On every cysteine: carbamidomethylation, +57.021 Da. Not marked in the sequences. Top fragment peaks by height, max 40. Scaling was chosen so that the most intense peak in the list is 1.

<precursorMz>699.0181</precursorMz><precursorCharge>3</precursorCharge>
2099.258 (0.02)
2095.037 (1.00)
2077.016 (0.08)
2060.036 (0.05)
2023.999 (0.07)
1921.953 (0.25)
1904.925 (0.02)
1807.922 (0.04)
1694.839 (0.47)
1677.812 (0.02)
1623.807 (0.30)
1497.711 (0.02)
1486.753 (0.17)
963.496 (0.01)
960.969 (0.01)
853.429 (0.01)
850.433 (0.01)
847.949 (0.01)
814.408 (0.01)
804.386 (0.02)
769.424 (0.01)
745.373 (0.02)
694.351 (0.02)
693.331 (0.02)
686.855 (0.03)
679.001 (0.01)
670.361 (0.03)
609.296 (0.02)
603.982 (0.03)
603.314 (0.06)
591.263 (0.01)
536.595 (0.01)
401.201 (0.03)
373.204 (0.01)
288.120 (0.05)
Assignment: ATDIAHNCGLQQVNRLER 90%
PTMs: only the fixed ones; Elemental formula: C85H143N31O29S; Error: -3.1 ppm; Intensity explained: 80%; Observed mass: 2094.032 Da; Order taken from the database: T2-D3, C8-Q11, Q12-E17
Fragment matches: 2095.04 (parent), 1694.84 (y14), 1623.81 (y13), 1486.75 (y12), 2024.00 (y17), 603.31 (y15+++), 288.12 (b3), 1807.92 (y15), 401.20 (b4), 670.36 (y5-NH3), 686.86 (y11++), 609.30 (b6), 1904.93 (y16-H2O), 1677.81 (y14-NH3), 373.20 (a4), 769.42 (y6-NH3), 960.97 (b17++), 591.26 (b11++)

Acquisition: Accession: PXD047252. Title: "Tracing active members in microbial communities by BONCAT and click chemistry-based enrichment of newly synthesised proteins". Species listed for the study: Saccharomyces cerevisiae and Escherichia coli str. K-12 substr. W3110. The study develops a workflow to enrich newly synthesised proteins labelled by BONCAT (azidohomoalanine) using click chemistry and streptavidin affinity capture for metaproteomics. It was tested on a mixture of AHA-labelled E. coli shifted from glucose to lactose and unlabelled yeast. It was then applied to a laboratory biogas reactor community shifted from glucose to ethanol. Recorded for this sample: extract: newly synthesised protein eluate (amino acid-blocked streptavidin beads). The digest was prepared with trypsin. Measurements were performed with Bruker Daltonics timsTOF series as the instrument.